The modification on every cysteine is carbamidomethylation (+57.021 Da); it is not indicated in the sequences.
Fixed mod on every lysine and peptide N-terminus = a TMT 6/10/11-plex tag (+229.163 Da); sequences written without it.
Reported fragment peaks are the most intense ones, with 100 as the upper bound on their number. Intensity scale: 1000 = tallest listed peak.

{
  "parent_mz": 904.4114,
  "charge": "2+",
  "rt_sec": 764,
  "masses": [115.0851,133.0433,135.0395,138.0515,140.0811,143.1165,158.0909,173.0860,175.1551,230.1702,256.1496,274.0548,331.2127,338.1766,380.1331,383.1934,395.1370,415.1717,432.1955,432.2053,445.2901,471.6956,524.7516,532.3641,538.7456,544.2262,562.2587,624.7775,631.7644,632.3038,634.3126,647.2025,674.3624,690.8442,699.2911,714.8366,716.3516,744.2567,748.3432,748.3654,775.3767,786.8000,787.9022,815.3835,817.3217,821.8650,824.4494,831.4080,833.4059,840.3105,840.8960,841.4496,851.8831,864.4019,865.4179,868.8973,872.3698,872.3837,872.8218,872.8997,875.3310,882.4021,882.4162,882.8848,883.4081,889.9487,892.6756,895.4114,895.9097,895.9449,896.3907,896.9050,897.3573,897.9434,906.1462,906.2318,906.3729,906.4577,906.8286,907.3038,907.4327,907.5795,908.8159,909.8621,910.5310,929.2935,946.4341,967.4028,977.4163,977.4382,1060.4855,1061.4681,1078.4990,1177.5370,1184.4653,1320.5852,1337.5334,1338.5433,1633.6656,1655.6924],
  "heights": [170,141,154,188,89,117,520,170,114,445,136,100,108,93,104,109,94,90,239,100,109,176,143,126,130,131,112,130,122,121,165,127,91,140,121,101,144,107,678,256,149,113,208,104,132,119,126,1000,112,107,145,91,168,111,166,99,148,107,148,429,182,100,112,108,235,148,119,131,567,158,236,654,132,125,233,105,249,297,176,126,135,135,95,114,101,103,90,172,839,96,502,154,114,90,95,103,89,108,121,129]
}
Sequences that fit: {"TAACDNDVATQCPR": 0.50}
Precursor neutral mass: 1806.808 Da
Assignments: 831.4080 is y7, 977.4163 is b7, 748.3432 is b5, 895.9097 is precursor-NH3++, 158.0909 is y1-NH3, 1060.4855 is y9, 230.1702 is cleaved tag, 133.0433 is C(cam) immonium, 895.4114 is precursor-H2O++, 445.2901 is a3, 331.2127 is b1, 432.2053 is y3, 415.1717 is y3-NH3, 946.4341 is y8

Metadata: The study profiles the proteins of extracellular vesicles isolated from the culture medium of the microalga Haematococcus pluvialis at three growth stages (green vegetative motile, green nonmotile, red nonmotile cyst), grown under high light and sodium acetate stress. Two biological replicates per stage were TMT-labelled, pooled, and fractionated by HPLC before LC-MS/MS. The sample: organism: Haematococcus pluvialis; material: extracellular vesicles from culture medium; treatment: high light (350 µmol/m2/s) and sodium acetate (45 mM) stress; extract: exosome protein extraction kit, tryptic peptides; method: TMT labelling, HPLC fractionation, LC-MS/MS. Digestion protease: trypsin.